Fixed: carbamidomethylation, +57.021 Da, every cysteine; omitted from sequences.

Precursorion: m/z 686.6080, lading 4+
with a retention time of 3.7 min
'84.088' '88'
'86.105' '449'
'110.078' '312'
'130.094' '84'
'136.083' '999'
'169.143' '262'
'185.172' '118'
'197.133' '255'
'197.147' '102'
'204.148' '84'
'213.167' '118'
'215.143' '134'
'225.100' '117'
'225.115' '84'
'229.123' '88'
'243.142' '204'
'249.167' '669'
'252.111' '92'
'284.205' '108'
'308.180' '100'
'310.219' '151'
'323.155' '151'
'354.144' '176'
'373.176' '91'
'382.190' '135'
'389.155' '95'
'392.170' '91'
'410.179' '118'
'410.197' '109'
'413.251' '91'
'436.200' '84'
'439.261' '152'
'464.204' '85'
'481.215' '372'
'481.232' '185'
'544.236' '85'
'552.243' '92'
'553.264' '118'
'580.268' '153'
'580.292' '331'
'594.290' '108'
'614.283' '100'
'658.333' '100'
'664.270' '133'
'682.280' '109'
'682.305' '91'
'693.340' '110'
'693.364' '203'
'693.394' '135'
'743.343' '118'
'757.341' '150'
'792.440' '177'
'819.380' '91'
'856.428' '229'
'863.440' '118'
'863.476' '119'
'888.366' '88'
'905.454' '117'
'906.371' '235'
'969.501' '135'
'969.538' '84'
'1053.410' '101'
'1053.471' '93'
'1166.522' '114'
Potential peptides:
* YISANHAVLVAPVLELFSHEYNEK (0.90)
Modifications: none | Theoretical neutral mass: 2742.4017 Da | Error: +0.4 ppm | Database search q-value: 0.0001 | Order not shown by the fragments: Y1-V8, V10-L16, F17-S18, Y21-K24
Ions assigned:
373.18 → y3-NH3
410.18 → y6(2+)
553.26 → y4
682.31 → y5
856.43 → b8
969.50 → b9
1053.47 → y8

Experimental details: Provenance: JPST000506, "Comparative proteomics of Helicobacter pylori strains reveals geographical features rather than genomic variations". The sample: organism: Helicobacter pylori. Protein cleavage by trypsin.